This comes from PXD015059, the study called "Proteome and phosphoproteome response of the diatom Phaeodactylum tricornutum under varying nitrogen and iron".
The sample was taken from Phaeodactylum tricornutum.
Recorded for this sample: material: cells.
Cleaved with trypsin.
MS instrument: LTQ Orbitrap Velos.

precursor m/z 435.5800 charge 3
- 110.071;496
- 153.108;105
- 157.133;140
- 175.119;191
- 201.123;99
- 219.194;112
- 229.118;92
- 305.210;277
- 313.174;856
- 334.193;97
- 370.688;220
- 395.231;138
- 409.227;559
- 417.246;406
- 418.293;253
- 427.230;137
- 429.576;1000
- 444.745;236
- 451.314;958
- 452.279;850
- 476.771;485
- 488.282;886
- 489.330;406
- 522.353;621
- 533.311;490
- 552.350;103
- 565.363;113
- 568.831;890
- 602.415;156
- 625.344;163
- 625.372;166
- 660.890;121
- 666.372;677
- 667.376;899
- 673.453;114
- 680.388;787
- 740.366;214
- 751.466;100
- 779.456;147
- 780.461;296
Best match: (itraq8)-FLDHALER
Assignment confidence: almost certain, 99%
Not ruled out: nothing close
Chemical formula: C52[13C]7H93N16[15N]O16 | Precursor mass error: -0.7 ppm | Cleavages seen: 6 of 7 | Protein's organism: Phaeodactylum tricornutum | Precursor neutral mass: 1303.718 Da | Order taken from the database: L6-E7
Peak annotations: 110.071 (imm. H), 175.119 (y(1)+), 201.123 (internal LD-CO), 229.118 (internal LD), 305.210 (intact tag), 313.174 (y(5)++), 370.688 (y(6)++), 409.227 (b(4)++), 417.246 (y(3)+), 427.230 (y(7)++), 429.576 (p-H2O+++), 444.745 (b(5)++), 452.279 (b(1)+), 488.282 (y(4)+), 565.363 (b(2)+), 625.344 (y(5)+), 680.388 (b(3)+), 740.366 (y(6)+)